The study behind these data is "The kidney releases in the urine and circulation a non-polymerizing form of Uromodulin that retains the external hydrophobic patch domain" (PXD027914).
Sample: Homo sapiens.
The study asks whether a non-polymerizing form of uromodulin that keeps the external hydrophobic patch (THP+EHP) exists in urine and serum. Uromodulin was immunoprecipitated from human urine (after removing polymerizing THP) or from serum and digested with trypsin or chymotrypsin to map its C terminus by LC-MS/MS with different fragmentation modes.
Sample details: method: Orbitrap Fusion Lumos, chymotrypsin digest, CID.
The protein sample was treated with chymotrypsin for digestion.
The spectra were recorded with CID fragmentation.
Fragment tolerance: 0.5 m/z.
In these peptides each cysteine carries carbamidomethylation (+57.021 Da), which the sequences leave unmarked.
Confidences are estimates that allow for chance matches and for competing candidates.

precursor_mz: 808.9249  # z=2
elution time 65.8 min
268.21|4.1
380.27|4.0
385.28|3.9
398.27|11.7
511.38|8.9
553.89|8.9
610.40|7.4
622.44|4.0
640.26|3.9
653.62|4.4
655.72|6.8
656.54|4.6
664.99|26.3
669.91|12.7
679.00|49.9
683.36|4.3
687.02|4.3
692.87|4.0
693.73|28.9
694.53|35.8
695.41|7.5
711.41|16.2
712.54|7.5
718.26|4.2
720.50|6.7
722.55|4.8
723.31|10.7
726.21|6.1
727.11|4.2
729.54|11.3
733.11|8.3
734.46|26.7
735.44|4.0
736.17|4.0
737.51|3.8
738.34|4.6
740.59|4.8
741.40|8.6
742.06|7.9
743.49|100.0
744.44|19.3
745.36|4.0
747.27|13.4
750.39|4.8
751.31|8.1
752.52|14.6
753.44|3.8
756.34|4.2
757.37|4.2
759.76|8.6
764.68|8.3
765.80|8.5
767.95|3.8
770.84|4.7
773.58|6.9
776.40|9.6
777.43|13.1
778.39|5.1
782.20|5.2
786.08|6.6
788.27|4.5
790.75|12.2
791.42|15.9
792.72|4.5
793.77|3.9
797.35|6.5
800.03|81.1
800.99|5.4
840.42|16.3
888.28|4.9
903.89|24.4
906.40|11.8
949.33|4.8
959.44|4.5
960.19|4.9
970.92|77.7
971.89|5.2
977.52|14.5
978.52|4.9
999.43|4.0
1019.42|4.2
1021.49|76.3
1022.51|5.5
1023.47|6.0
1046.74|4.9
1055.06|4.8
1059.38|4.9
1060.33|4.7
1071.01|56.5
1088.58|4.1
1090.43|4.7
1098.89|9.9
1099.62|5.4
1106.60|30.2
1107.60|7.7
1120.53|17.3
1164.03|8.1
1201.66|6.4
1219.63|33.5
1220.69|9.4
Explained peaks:
268.21,b2-18
398.27,y3
511.38,y4
553.89,b9^2+
640.26,y5
679.00,b11^2+
711.41,b6
712.54,b6 isotope
743.49,b12^2+
777.43,y6
778.39,y6 isotope
800.03,precursor-18^2+
840.42,b7
906.40,y7
959.44,b8-18
977.52,b8
978.52,b8 isotope
1019.42,y8
1088.58,b9-18
1106.60,b9
1107.60,b9 isotope
1219.63,b10
1220.69,b10 isotope
Top hit: ERLQAIEHELHEL
Confidence: firm, 99%
Modifications: none
Elemental formula: C70H113N21O23
Monoisotopic mass: 1615.8318 Da
Precursor error: +2.1 ppm
Cleavages seen: 8 of 12
Source protein: Glutaminyl-peptide cyclotransferase (QPCT, Q16769)
Residues: 269-281
Species: Homo sapiens
Neutral mass: 1615.835 Da
Order taken from the database: E1-A5